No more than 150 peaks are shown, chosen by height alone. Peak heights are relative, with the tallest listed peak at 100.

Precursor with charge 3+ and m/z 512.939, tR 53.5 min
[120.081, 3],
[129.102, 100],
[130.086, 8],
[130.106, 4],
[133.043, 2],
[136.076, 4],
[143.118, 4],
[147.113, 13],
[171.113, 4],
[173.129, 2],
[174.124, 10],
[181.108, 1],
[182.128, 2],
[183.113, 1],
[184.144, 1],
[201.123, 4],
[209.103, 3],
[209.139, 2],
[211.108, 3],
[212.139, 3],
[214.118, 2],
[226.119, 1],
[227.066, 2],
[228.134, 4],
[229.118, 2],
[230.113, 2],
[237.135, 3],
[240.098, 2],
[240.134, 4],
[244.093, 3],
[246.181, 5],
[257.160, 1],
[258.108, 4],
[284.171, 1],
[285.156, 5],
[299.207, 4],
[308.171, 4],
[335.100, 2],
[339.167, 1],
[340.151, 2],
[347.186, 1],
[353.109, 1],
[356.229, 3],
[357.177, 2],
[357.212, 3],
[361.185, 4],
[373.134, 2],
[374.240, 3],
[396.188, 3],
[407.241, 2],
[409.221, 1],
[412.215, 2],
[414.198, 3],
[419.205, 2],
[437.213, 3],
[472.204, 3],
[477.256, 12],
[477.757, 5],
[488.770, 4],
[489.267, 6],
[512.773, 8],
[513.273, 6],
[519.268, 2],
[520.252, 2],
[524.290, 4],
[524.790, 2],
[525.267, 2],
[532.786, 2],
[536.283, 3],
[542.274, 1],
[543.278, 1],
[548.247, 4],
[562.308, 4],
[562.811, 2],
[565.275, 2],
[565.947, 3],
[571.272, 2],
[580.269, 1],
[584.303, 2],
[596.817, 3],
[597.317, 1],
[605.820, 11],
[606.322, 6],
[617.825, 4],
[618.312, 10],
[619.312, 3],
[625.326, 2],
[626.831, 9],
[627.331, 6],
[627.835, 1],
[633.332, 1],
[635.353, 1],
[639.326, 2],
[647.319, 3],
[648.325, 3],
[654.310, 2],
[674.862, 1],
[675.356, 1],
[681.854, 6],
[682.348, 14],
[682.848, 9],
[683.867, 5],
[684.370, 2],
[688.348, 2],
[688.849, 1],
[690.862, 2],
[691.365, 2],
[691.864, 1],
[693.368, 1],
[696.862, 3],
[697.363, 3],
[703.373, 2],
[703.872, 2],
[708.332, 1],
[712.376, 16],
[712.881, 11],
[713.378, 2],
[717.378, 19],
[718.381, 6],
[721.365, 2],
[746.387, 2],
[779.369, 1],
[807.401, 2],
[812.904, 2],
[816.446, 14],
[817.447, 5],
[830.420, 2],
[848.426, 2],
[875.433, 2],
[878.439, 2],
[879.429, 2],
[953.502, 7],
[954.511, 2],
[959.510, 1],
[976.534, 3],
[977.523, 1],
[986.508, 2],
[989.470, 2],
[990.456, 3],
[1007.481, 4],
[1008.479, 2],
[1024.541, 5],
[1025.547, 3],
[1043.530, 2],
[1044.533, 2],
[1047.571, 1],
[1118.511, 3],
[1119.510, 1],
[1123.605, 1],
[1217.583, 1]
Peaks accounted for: 147.113 [y1 +K], 246.181 [y2 +V], 374.240 [y3 +Q], 489.267 [y4 +D], 618.312 [y5 +E], 717.378 [y6 +V], 816.446 [y7 +V], 953.502 [y8 +H], 477.256 [y8++], 1024.541 [y9 +A], 1123.605 [y10 +V], 562.308 [y10++], 626.831 [y11++ +E], 690.862 [y12++ +Q], 285.156 [b2 +(+57.02)-VQ], 414.198 [b3 +E], 584.303 [b5 +VA], 721.365 [b6 +H], 361.185 [b6++], 130.086 [y1-NH3], 356.229 [y3-H2O], 357.212 [y3-NH3], 617.825 [y11-H2O++], 681.854 [y12-H2O++], 682.348 [y12-NH3++], 396.188 [b3-H2O], 129.102 [a1], 257.160 [a2], 693.368 [a6], 143.118 [VA-CO internal], 171.113 [VA internal], 181.108 [AH-CO internal], 201.123 [EV-CO internal], 209.103 [AH internal], 209.139 [HV-CO internal], 211.108 [EV-H2O internal], 228.134 [QV internal], 229.118 [EV internal], 230.113 [QE-CO internal], 237.135 [HV internal], 240.098 [QE-H2O internal], 244.093 [DQ internal], 258.108 [QE internal], 308.171 [VAH internal], 339.167 [QEV-H2O internal], 357.177 [QEV internal], 373.134 [EDQ internal], 407.241 [VAHV internal], 437.213 [EVAH internal], 472.204 [VEDQ internal], 130.106 [a1 isotope], 477.757 [y8++ isotope], 562.811 [y10++ isotope], 619.312 [y5 isotope], 627.331 [y11++ isotope], 627.835 [y11++ 2nd isotope], 682.848 [y12-NH3++ isotope], 691.365 [y12++ isotope], 691.864 [y12++ 2nd isotope], 718.381 [y6 isotope], 817.447 [y7 isotope], 954.511 [y8 isotope], 1025.547 [y9 isotope]
Best hit: (+57.02)-VQEVAHVVEDQVK (prob. 85%); alternatively anything else (prob. 15%)
Elemental formula: C66H109N19O23; Calculated monoisotopic mass: 1535.7944 Da; Intensity explained: 61%; Bonds covered: 12 of 12; Source protein: Perilipin-4-like isoform X1 (LOC113502218, A0A7E5WFK9); Residues: 35-47; Neutral mass: 1535.795 Da; Residues the ladder does not order: none

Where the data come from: Species: Trichoplusia ni. Protease for the digest: trypsin. Instrument = Orbitrap Exploris 480; fragmentation = HCD.